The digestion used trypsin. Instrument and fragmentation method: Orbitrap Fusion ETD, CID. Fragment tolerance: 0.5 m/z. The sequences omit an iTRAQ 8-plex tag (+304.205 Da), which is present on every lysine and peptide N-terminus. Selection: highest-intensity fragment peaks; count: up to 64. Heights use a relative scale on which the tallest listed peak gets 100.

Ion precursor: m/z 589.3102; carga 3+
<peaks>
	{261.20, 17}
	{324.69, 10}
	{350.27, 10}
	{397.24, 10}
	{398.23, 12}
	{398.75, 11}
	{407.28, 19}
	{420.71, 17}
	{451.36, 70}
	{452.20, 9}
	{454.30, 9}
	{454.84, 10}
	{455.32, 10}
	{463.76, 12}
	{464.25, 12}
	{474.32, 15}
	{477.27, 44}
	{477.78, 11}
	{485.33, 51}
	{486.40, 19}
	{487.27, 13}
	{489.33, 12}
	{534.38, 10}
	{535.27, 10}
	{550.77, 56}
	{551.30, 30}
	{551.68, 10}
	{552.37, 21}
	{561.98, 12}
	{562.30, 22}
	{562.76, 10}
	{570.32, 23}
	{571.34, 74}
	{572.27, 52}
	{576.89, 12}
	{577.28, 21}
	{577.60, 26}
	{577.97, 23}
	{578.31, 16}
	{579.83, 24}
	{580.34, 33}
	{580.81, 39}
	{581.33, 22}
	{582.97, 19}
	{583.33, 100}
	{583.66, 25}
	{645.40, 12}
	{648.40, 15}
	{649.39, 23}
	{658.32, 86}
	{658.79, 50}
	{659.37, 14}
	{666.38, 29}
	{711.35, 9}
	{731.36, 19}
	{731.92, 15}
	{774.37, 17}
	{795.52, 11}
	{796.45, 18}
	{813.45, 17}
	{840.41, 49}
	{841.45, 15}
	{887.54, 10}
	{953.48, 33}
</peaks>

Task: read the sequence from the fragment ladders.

At charge 3+, a precursor m/z of 589.3102 gives a neutral mass of 1764.909 Da.

y-ion ladder, read starting at the C-terminus, from H2O plus a proton (19.018):
y1 451.36: +432.34 = K(+304.21)
y2 552.37: +101.01 = T
y3 666.38: +114.01 = N
y4 813.45: +147.07 = maybe F, or M(+15.99)
Between the last y ion and the whole peptide (MH+): 952.47 = an unassigned stretch

b series, reading in from the N-terminus, initial value a proton (1.007):
b2 583.33: +582.32 = perhaps D + Y, or F + M, or M + M(+15.99), after taking off the terminal +304.21 (order unknown)
b3 711.35: +128.02 = Q
b4 840.41: +129.06 = E
b5 953.48: +113.07 = L/I

Putting the steps together: [582.32]QEL[147.07]NTK. This is not a full sequence. I and L are not distinguished.

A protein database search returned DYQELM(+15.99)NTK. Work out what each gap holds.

Gap 582.32 -> (+304.21)-DY (582.296)
Gap 147.07 -> M(+15.99) (147.035)
Its calculated mass is 1764.918 Da, and the precursor gives 1764.909.

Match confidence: almost certain, 99%
Interpreted peaks: y4²⁺ at 407.28 | b4²⁺ at 420.71 | y1 at 451.36 | y1 13C at 452.20 | y5²⁺ at 464.25 | b5²⁺ at 477.27 | y2-H2O at 534.38 | b6²⁺ at 550.77 | y2 at 552.37 | b2 at 583.33 | y3-H2O at 648.40 | y3-NH3 or b8-H2O²⁺ at 649.39 | b8²⁺ at 658.32 | y3 at 666.38 | b3 at 711.35 | y4 at 813.45 | b4 at 840.41 | b4 13C at 841.45 | b5 at 953.48